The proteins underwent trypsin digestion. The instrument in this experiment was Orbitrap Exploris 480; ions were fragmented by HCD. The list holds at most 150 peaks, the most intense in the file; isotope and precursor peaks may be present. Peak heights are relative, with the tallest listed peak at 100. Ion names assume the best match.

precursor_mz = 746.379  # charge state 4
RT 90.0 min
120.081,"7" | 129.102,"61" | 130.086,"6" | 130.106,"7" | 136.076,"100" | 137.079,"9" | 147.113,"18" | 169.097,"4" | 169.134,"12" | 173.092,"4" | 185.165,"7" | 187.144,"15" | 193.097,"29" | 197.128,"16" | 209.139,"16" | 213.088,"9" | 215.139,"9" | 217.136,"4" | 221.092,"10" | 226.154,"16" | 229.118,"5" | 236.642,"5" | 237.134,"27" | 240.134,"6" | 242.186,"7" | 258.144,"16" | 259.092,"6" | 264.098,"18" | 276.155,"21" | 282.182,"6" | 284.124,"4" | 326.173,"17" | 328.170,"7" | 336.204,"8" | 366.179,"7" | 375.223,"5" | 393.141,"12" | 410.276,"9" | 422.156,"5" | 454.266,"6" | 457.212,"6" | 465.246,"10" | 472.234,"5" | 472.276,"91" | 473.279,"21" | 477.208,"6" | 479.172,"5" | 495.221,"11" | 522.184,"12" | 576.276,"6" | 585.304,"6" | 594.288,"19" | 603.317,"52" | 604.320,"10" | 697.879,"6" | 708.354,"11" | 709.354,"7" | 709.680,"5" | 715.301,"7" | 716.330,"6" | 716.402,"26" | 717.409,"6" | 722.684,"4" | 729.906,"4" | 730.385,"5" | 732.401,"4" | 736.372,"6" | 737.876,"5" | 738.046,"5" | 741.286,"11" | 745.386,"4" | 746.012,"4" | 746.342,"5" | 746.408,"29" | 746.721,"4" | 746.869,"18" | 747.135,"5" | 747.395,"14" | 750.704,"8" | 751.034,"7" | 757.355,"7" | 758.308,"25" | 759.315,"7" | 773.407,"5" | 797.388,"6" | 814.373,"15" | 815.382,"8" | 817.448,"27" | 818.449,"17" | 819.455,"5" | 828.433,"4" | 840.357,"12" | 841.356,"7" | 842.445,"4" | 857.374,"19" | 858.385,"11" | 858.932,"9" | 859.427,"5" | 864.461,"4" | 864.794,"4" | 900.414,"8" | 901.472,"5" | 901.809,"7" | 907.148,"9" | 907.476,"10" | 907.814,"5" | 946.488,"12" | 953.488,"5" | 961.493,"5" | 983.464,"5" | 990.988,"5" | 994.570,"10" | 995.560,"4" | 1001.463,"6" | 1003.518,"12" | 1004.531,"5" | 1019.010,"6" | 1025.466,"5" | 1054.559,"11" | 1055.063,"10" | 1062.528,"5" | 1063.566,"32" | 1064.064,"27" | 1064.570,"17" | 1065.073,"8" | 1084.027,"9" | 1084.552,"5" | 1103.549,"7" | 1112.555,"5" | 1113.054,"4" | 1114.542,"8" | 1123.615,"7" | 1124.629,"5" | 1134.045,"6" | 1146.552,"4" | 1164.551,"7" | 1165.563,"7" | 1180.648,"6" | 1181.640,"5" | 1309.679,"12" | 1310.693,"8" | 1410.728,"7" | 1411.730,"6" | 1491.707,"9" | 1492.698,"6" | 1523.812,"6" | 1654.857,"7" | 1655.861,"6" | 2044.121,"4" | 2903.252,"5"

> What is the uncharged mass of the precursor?
In daltons, 2981.487, from (m/z − 1.00728) × 4.

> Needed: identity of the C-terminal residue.
K (lysine).

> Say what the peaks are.
136.076  imm. Y
472.276  y(4)
129.102  y(1)-18
603.317  y(5)
1063.566  y(19)(2+)
1064.064  y(19)(2+) iso1
817.448  y(7)
237.134  internal VH
716.402  y(6)
758.308  b(6)
276.155  y(2)
473.279  y(4) iso1
857.374  b(7)
147.113  y(1)
264.098  b(2)
1064.570  y(19)(2+) iso2
818.449  y(7) iso1
326.173  internal PVE
258.144  y(2)-18
209.139  internal VH-28
197.128  internal VP
226.154  internal KP
187.144  internal TL-28
946.488  y(8)
1003.518  y(9)
169.134  internal VP-28
393.141  b(3)
522.184  b(4)
495.221  internal EEVH
1054.559  y(19)-18(2+)
1055.063  y(19)-18(2+) iso1
907.476  y(24)(3+) iso1
465.246  internal EVHV
604.320  y(5) iso1
1491.707  y(13)
410.276  internal PALK
907.148  y(24)(3+)
858.932  y(15)(2+)
215.139  internal TL
137.079  imm. Y iso1
336.204  internal VHV
1065.073  y(19)(2+) iso3
1114.542  y(10)-18
120.081  imm. F
130.106  y(1)-18 iso1
328.170  internal MPV
759.315  b(6) iso1
366.179  internal EVH
242.186  internal LK
282.182  internal PAL
454.266  y(4)-18
130.086  y(1)-17
717.409  y(6) iso1
1492.698  y(13) iso1
1019.010  b(18)(2+)
457.212  internal MPVE
1134.045  b(20)(2+)
259.092  internal EE
585.304  y(5)-18
1025.466  b(9)
375.223  y(3)
229.118  internal EV
859.427  y(15)(2+) iso1
422.156  internal YEE
819.455  y(7) iso2
961.493  y(25)(3+)
236.642  y(4)(2+)
907.814  y(24)(3+) iso2
169.097  internal PA
722.684  b(19)(3+)

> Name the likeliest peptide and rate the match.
{"[Carbamyl]-GYEEVHVPALKPKPFDEGETLMPVEK": 0.85}